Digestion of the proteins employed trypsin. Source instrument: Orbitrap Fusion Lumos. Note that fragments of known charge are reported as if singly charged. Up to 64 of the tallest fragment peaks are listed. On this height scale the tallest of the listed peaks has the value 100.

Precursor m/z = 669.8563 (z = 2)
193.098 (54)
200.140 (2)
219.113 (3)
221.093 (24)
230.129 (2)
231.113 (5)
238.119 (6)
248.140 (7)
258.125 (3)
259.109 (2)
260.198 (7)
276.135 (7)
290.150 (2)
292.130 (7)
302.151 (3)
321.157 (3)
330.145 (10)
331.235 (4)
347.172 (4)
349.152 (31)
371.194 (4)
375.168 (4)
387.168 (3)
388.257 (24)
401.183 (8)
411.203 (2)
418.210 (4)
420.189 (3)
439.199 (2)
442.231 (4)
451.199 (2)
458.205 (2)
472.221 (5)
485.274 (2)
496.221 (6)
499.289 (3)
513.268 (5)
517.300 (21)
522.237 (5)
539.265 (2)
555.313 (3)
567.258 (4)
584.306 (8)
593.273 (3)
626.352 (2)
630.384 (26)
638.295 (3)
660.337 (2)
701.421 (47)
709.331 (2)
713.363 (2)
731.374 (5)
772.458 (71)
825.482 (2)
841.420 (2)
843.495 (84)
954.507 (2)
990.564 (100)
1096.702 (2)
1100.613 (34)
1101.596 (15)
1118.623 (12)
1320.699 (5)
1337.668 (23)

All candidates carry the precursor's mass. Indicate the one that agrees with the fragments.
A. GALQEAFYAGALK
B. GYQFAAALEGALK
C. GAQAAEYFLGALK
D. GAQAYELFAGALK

GYQFAAALEGALK, candidate B.

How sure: 99%
Peaks accounted for: 193.098 -> a2 | 219.113 -> internal FA | 221.093 -> b2 | 248.140 -> internal QF-CO | 260.198 -> y2 | 276.135 -> internal QF | 290.150 -> internal FAA | 292.130 -> internal YQ | 321.157 -> a3 | 331.235 -> y3 | 347.172 -> internal QFA | 349.152 -> b3 | 371.194 -> internal ALEG | 388.257 -> y4 | 418.210 -> internal QFAA | 439.199 -> internal YQF | 496.221 -> b4 | 499.289 -> y5-H2O | 517.300 -> y5 | 539.265 -> a5 | 567.258 -> b5 | 630.384 -> y6 | 638.295 -> b6 | 701.421 -> y7 | 709.331 -> b7 | 772.458 -> y8 | 825.482 -> y9-H2O | 843.495 -> y9 | 990.564 -> y10 | 1100.613 -> y11-H2O | 1101.596 -> y11-NH3 | 1118.623 -> y11